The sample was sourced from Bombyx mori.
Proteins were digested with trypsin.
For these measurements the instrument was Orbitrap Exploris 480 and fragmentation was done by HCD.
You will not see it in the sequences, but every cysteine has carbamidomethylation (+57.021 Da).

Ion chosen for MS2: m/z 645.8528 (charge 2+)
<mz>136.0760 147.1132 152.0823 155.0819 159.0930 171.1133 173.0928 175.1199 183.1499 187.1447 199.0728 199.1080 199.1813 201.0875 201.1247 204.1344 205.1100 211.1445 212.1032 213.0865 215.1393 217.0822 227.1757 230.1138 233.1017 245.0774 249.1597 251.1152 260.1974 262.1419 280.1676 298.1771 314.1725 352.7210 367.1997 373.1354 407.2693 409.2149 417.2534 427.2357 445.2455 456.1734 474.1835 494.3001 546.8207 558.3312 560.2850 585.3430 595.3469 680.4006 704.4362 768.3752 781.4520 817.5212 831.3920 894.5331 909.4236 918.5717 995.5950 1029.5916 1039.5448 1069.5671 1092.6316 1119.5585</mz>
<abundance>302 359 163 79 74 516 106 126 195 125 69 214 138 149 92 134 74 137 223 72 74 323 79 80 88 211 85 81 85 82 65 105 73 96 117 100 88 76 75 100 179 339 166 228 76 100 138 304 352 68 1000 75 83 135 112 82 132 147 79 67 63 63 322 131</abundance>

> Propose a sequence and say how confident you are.
DEQTIPISFIK (0.99)

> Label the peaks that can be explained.
  147.1132 y1
  260.1974 y2
  407.2693 y3
  494.3001 y4
  704.4362 y6
  352.7210 y6 2+
  817.5212 y7
  918.5717 y8
  245.0774 b2
  373.1354 b3
  474.1835 b4
  1029.5916 y9-NH3
  456.1734 b4-H2O
  217.0822 a2
  280.1676 int PIS-H2O
  298.1771 int PIS
  445.2455 int PISF
  558.3312 int PISFI

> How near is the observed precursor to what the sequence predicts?
By calculation the m/z is 645.8506, which means an error of +3.4 ppm.